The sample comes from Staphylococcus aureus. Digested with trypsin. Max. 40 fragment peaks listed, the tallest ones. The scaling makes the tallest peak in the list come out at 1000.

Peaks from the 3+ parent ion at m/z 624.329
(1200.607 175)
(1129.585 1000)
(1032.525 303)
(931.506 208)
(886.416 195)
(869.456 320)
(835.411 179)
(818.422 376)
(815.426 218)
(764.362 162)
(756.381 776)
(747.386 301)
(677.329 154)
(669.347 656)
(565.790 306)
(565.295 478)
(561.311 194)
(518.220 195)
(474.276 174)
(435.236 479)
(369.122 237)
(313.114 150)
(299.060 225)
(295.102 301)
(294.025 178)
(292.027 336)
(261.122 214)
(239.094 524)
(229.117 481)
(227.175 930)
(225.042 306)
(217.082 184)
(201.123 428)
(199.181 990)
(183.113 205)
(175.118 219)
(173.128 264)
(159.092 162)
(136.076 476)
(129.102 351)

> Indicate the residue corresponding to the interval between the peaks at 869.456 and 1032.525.
Subtraction gives 163.069, which matches the residue mass of tyrosine (Y) (163.063).

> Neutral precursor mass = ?
1869.965 Da [(m/z − 1.00728) × 3].

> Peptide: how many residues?
Length: 16 residues.

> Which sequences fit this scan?
LLVETDAPYLSPHPYR
Est. probability: 99%
Other contenders: none in contention

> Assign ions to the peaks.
{"Y immonium": 136.076, "LS-CO internal": 173.128, "y1": 175.118, "LS-H2O internal": 183.113, "a2": 199.181, "LS internal": 201.123, "TD internal": 217.082, "b2": 227.175, "VE internal": 229.117, "PY internal": 261.122, "y3": 435.236, "y9²⁺": 565.295, "y5": 669.347, "y6": 756.381, "y13-H2O²⁺": 764.362, "y7": 869.456, "y8": 1032.525, "y9": 1129.585, "y10": 1200.607}

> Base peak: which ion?
mz=1129.585; ion=y9; description=the last 9 residues (PYLSPHPYR), charge 1+

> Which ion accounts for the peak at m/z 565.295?
Ion: y9²⁺. m/z: 565.295. Corresponds to the last 9 residues (PYLSPHPYR), charge 2+.

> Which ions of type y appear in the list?
y1, y3, y5, y6, y7, y8, y9 and y10.